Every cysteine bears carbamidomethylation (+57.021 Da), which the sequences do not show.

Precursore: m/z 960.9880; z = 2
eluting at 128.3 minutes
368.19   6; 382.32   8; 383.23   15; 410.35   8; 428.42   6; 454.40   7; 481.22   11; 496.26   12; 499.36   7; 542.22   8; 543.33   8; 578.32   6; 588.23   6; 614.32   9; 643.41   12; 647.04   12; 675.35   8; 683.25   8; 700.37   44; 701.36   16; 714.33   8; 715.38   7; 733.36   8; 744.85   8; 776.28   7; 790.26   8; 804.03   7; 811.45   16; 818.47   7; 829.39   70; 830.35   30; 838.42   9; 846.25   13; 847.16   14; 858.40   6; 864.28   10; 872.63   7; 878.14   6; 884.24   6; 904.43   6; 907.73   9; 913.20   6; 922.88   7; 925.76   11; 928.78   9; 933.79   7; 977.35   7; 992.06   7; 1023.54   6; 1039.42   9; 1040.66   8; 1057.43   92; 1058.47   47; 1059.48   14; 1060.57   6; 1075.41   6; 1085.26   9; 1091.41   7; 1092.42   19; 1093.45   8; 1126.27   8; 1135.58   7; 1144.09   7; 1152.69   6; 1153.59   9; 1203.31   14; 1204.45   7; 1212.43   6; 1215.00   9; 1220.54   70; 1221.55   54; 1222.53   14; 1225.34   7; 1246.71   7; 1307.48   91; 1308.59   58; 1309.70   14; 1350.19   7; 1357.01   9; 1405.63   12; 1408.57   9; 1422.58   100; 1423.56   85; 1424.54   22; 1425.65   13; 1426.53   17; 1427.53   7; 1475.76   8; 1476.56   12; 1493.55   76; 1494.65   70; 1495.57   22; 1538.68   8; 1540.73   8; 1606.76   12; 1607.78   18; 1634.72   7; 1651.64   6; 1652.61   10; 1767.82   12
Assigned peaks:
383.23: y(3)
496.26: y(4)
643.41: y(5)
700.37: y(6)
829.39: y(7)
1057.43: y(9)
1220.54: y(10)
1307.48: y(11)
1422.58: y(12)
1493.55: y(13)
1606.76: y(14)
804.03: y(14)^2
904.43: y(17)^2
428.42: b(5)
499.36: b(6)
614.32: b(7)
864.28: b(9)
977.35: b(10)
1092.42: b(11)
1538.68: b(15)
1651.64: b(16)
811.45: y(7)-H2O
1039.42: y(9)-H2O
1405.63: y(12)-NH3
1476.56: y(13)-NH3
410.35: b(5)-H2O
481.22: b(6)-H2O
846.25: b(9)-H2O
683.25: b(8)-H2O or y(6)-NH3
830.35: y(7) iso1
1058.47: y(9) iso1
1093.45: b(11) iso1
1308.59: y(11) iso1
1423.56: y(12) iso1
1494.65: y(13) iso1
Possible peptides:
  LGGSLADSYLDEGFLLDK[Label:13C(6)15N(2)], 0.99
Monoisotopic mass: 1919.9608 Da | Precursor mass error: +0.4 ppm | Share of listed intensity explained: 63% | Source protein: T-complex protein 1 subunit beta (CCT2, P78371) | Protein positions: 205-222 | Taxon: Homo sapiens | Stretches of unproven order: G2-S4, D17-K18

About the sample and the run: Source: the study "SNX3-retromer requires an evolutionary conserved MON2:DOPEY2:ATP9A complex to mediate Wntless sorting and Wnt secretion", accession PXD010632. Derived from Homo sapiens. The study identifies interaction partners of the retromer-associated sorting nexin SNX3 in human cells to understand how SNX3-retromer sorts the Wnt chaperone Wntless. GFP, GFP-SNX3 and GFP-SNX12 expressing RPE-1 cells were SILAC-labelled, immunoisolated with GFP traps, pooled and analysed together in one multiplexed LC-MS/MS dataset. The protein sample was treated with trypsin for digestion. Which instrument and fragmentation? LTQ Orbitrap Velos and CID. Fragment tolerance: 0.5 m/z.